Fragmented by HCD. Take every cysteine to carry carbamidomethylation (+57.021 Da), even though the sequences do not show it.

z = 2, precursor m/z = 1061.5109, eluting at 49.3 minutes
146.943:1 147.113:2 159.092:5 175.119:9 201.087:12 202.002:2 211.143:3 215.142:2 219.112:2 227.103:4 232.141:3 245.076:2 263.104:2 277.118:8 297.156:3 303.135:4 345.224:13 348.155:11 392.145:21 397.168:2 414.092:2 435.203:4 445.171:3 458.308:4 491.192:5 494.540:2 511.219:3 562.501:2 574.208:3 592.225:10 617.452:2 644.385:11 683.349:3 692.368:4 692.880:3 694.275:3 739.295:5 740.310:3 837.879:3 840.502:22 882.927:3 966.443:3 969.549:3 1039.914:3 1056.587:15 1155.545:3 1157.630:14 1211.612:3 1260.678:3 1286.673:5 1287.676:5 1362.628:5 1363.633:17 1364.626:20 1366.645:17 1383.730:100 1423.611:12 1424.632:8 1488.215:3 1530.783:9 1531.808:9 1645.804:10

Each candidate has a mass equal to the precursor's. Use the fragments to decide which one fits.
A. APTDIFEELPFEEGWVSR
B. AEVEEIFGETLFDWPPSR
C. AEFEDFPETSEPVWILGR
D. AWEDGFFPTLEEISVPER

C, namely AEFEDFPETSEPVWILGR.

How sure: 0.99
Assigned peaks:
ion	m/z
y12	1383.730
y7	840.502
internal-FED	392.145
y9	1056.587
y10	1157.630
y3	345.224
b2	201.087
y5	644.385
b3	348.155
y14	1645.804
b5	592.225
y13	1530.783
y1	175.119
internal-EF	277.118
y11 isotope	1287.676
imm W	159.092
y11	1286.673
b6	739.295
y4	458.308
y12 2+	692.368
internal-PE	227.103
y8	969.549
y2	232.141
b5-H2O	574.208
internal-DF	263.104
internal-ED	245.076